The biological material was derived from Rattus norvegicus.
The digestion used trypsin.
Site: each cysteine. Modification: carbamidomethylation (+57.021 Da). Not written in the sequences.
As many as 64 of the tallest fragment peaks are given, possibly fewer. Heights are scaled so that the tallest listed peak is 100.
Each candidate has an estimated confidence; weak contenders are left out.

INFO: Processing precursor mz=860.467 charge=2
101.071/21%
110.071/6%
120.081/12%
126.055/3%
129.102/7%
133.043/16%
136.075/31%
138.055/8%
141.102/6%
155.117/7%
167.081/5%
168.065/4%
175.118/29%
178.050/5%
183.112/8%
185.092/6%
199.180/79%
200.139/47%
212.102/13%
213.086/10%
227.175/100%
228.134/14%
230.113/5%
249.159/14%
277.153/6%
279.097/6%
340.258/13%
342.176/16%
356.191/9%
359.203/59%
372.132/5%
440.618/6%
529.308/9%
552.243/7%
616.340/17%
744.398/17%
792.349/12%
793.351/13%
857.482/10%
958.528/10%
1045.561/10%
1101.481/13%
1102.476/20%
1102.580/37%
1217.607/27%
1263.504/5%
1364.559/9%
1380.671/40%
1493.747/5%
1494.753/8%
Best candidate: LLIYDGSTLQSGIPSR (secure)
Modified residues: none; Matched intensity: 68%; Cleavages seen: 12 of 15; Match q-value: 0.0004; Precursor neutral mass: 1718.919 Da
Annotation:
  175.118 y1+ +R
  359.203 y3+ +PS
  529.308 y5+ +GI
  616.340 y6+ +S
  744.398 y7+ +Q
  857.482 y8+ +L
  958.528 y9+ +T
  1045.561 y10+ +S
  1102.580 y11+ +G
  1217.607 y12+ +D
  1380.671 y13+ +Y
  1493.747 y14+ +I
  227.175 b2+ +LL
  340.258 b3+ +I
  342.176 y3-NH3+
  199.180 a2+
  167.081 PS-H2O internal
  185.092 PS internal
  249.159 IY-CO internal
  277.153 IY internal
  279.097 YD internal
  101.071 imm. Q
  136.075 imm. Y
  1494.753 y14+ M+1